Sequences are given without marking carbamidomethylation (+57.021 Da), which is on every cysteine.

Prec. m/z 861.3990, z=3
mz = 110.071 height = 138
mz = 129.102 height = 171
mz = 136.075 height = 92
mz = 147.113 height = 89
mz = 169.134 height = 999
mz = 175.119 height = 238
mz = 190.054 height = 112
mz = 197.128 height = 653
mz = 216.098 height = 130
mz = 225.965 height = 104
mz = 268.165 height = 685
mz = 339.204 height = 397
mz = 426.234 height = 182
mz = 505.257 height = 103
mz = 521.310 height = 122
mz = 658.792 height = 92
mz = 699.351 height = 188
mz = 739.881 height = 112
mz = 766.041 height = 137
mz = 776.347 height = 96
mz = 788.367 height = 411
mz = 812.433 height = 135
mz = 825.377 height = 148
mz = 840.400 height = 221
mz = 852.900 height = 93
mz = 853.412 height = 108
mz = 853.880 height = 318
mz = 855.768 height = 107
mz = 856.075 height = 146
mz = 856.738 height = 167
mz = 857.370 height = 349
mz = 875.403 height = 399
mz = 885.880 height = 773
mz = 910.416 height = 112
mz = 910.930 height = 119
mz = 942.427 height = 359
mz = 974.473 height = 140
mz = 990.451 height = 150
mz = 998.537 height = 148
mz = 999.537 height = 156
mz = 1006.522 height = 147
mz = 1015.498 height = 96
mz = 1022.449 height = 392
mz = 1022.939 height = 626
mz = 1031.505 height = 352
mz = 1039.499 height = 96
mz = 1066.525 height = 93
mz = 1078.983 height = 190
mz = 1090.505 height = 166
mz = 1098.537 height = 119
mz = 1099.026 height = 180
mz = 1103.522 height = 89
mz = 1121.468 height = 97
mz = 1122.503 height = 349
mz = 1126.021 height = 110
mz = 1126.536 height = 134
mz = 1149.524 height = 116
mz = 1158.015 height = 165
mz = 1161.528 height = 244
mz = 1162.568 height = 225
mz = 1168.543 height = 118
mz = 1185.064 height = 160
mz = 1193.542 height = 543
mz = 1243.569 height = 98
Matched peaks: 175.119 [y1]; 505.257 [y4]; 788.367 [y7]; 875.403 [y8]; 974.473 [y9]; 1031.505 [y10]; 1168.543 [y11]; 857.370 [y16²⁺]; 885.880 [y17²⁺]; 942.427 [y18²⁺]; 1022.449 [y19²⁺]; 1078.983 [y20²⁺]; 1122.503 [y21²⁺]; 1158.015 [y22²⁺]; 1193.542 [y23²⁺]; 197.128 [b2]; 268.165 [b3]; 339.204 [b4]; 426.234 [b5]; 699.351 [b7]; 812.433 [b8]; 776.347 [b15²⁺]; 853.880 [y17-CH4SO²⁺]; 1126.021 [y22-CH4SO²⁺]; 1161.528 [y23-CH4SO²⁺]; 521.310 [b6-H2O]; 169.134 [a2]; 110.071 [immonium H]
Ranking: {"PVAASLCIGPEGDM[Oxidation]HGVSPGECAVR": "probable, 95%"}
Mods: oxidation on M14 | Molecular formula: C106H172N32O37S3 | Theoretical neutral mass: 2581.1723 Da | Precursor mass error: +1.1 ppm | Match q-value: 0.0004 | Residues whose order the peaks leave open: P1-V2, P10-M14, P19-E21, C22-V24

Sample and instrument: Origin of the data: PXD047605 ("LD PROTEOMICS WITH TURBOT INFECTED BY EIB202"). Derived from Scophthalmus maximus. The sample: material: liver lipid droplets; time: 48 hours post-injection; treatment: PBS injection (control). Enzyme: trypsin. Instrument used: Q Exactive HF. Fragmentation used: HCD.